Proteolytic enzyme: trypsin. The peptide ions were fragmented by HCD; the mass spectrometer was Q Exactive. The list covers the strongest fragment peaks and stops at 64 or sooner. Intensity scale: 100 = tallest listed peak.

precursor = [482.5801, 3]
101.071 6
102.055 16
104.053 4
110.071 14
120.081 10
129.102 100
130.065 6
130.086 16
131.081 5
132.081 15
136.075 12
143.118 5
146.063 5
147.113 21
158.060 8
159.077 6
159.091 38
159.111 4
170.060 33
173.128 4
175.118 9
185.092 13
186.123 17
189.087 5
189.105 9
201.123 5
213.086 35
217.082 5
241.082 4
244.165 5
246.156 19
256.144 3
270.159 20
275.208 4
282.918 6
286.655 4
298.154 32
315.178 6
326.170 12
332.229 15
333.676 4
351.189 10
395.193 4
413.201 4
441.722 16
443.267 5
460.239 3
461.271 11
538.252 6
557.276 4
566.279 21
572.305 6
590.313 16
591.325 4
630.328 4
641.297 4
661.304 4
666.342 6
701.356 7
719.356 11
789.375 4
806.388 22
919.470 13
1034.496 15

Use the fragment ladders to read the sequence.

Precursor m/z 482.5801, charge 3+, neutral mass 1444.718 Da.

We read the y series from the C-terminus, starting from water plus a proton (19.018):
y1 147.113: +128.095 = K
y2 275.208: +128.095 = K
y3 332.229: +57.021 = G
y4 461.271: +129.042 = E
y5 590.313: +129.042 = E
y6 719.356: +129.043 = E
y7 806.388: +87.032 = S
y8 919.470: +113.082 = L/I
y9 1034.496: +115.026 = D
Delta mass, final y ion to intact peptide (MH+): 411.23 = a stretch that the mass alone does not identify

That gives [411.23 Da]DLSEEEGKK; these steps do not settle the rest. I and L are not distinguished.

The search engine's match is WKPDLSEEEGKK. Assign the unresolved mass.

The gap of 411.23 is WKP, calculated 411.227.
Whole peptide: calculated 1444.720 Da, measured 1444.718.

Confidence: 0.99
Fragment ions:
102.055  Imm-E
129.102  y1-H2O
130.086  y1-NH3
147.113  y1
159.091  Imm-W
275.208  y2
286.655  y5-H2O++
298.154  b2-NH3
315.178  b2
326.170  int PDL
332.229  y3
413.201  int PDLS
460.239  y8++
461.271  y4
557.276  y10-H2O++
566.279  y10++
572.305  y5-H2O
590.313  y5
630.328  y11++
719.356  y6
806.388  y7
919.470  y8
1034.496  y9